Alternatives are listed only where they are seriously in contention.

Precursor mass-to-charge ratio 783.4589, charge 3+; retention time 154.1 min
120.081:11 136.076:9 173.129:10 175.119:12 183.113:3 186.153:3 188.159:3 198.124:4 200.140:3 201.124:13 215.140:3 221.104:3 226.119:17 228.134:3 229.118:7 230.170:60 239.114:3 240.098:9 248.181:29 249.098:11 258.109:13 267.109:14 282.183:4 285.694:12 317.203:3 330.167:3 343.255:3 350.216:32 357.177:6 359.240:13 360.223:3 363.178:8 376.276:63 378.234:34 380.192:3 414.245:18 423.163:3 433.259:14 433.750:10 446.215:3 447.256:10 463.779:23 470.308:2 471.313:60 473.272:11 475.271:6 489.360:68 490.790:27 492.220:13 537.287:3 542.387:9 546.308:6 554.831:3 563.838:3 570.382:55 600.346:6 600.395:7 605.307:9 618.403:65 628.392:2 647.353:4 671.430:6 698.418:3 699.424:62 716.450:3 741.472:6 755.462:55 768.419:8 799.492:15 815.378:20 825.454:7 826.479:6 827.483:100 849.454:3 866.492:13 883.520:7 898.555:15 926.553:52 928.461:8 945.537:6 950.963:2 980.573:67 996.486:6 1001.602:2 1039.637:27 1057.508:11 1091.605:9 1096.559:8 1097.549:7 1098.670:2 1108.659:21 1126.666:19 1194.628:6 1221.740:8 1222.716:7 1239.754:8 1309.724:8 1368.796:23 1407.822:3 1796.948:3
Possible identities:
  (ac)-AK(tmt)VEQVLSLEPQHELK(tmt)	secure, 99%
Elemental formula: C100[13C]8H180N24[15N]2O31
Mass error: +1.4 ppm
Backbone bonds with an ion: 14 of 15
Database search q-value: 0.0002
Source protein: Vesicle-associated membrane protein-associated protein B/C (VAPB, O95292)
Fragment ions: y1 at 376.276 | y2 at 489.360 | y3 at 618.403 | y4 at 755.462 | y4^2 at 378.234 | y5 at 883.520 | y6 at 980.573 | y6^2 at 490.790 | y9 at 1309.724 | b2 at 471.313 | b3 at 570.382 | b3^2 at 285.694 | b4 at 699.424 | b4^2 at 350.216 | b5 at 827.483 | b5^2 at 414.245 | b6 at 926.553 | b6^2 at 463.779 | b7 at 1039.637 | b8 at 1126.666 | b8^2 at 563.838 | b9 at 1239.754 | b10 at 1368.796 | y3-18 at 600.395 | y5-17 at 866.492 | y5-18^2 at 433.259 | y5-17^2 at 433.750 | y7-18 at 1091.605 | y7-18^2 at 546.308 | b8-18 at 1108.659 | b8-18^2 at 554.831 | b9-18 at 1221.740 | a3 at 542.387 | a4 at 671.430 | a5 at 799.492 | a6 at 898.555 | a8 at 1098.670 | int LS-28 at 173.129 | int LS-18 at 183.113 | int PQ-28 at 198.124 | int QV-28 at 200.140 | int LS at 201.124 | int PQ at 226.119 | int QV at 228.134 | int VE at 229.118 | int HE-28 at 239.114 | int EQ-18 at 240.098 | int HE-18 at 249.098 | int EQ at 258.109 | int HE at 267.109 | int SLE at 330.167 | int VEQ at 357.177 | int PQH at 363.178 | int HEL at 380.192 | int EPQH at 492.220 | int PQHEL at 605.307 | cleaved tag at 230.170

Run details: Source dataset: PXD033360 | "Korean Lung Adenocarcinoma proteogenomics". Taxonomy: Homo sapiens. Conditions of this sample: material: lung tissue; clinical group: never-smoker lung adenocarcinoma without EGFR or ALK alteration; extract: tryptic peptides, high-pH reversed-phase fraction, global proteome; fraction: 13. The sample was digested using trypsin. Setup: Q Exactive, HCD.